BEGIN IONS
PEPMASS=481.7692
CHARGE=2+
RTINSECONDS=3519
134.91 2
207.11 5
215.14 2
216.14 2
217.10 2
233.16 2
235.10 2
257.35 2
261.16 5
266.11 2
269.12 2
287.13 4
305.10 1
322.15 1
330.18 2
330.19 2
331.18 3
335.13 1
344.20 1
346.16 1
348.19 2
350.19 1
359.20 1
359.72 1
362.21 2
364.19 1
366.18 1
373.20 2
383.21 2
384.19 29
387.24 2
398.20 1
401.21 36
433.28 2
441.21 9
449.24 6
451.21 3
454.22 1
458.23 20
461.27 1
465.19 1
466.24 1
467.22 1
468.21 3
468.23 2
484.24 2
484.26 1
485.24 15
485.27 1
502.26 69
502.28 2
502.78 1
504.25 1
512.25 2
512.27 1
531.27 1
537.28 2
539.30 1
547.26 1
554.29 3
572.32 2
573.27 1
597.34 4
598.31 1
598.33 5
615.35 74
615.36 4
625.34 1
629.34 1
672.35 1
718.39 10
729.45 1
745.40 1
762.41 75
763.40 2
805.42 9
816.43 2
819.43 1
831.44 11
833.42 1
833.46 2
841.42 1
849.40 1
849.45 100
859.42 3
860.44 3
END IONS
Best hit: IMGLSSLNK - 0.30 or LWTLSTNK - 0.25
More than one sequence is compatible with the scan.
Precursor neutral mass: 961.524 Da
Peak labels for the leading candidate: [(849.45, "y8+"), (502.26, "b5+"), (831.44, "y8-H2O+"), (261.16, "y2+"), (816.43, "b8+"), (484.26, "b5-H2O+"), (461.27, "y4+")]

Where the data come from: Sample: Schizosaccharomyces pombe 927. Anti-cMyc immunoprecipitation from mitochondria (Mg2+), short SDS-PAGE migration, Coomassie staining, in-gel trypsin digestion; nanoElute C18 Aurora column 100 min gradient, timsTOF Pro PASEF DDA, m/z 100-1700. Recorded for this sample: material: mitochondria; extract: anti-cMyc immunoprecipitate. Enzymatic digestion was performed using trypsin. Analysis was carried out on timsTOF Pro.